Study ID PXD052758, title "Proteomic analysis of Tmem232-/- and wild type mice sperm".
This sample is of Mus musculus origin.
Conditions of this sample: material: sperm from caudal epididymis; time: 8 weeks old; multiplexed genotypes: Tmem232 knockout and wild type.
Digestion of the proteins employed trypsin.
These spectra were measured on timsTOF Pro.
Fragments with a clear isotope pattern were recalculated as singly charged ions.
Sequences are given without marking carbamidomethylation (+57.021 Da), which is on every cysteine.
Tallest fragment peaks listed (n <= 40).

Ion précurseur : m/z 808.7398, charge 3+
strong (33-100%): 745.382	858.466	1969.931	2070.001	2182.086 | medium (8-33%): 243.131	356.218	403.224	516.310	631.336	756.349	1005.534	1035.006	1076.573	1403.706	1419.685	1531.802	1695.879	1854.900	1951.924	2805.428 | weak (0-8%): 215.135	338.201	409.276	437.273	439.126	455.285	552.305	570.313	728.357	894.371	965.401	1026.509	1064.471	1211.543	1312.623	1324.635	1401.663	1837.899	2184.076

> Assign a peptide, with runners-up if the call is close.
{"ELLVDCYKPTEAFINDLLDR": "99%"}

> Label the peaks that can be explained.
215.135 a2
243.131 b2
338.201 b3-H2O
356.218 b3
403.224 y3
437.273 b4-H2O
439.126 int(DCY)
455.285 b4
516.310 y4
552.305 b5-H2O
570.313 b5
631.336 y5
728.357 y6-NH3
745.382 y6
858.466 y7
1005.534 y8
1026.509 y17-NH3++
1035.006 y17++
1076.573 y9
1401.663 b12-H2O
1403.706 y12
1419.685 b12
1531.802 y13
1837.899 y15-NH3
1854.900 y15
1951.924 y16-H2O
1969.931 y16
2182.086 y18

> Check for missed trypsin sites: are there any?
The peptide contains none.

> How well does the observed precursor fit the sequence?
Theoretical m/z = 808.7420, thus error = -2.8 ppm.

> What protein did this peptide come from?
Protein phosphatase 1 regulatory subunit 14 (Ppp1r14bl, Q14BX6), residues 121 to 140.

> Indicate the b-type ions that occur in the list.
b2, b3, b4, b5 and b12.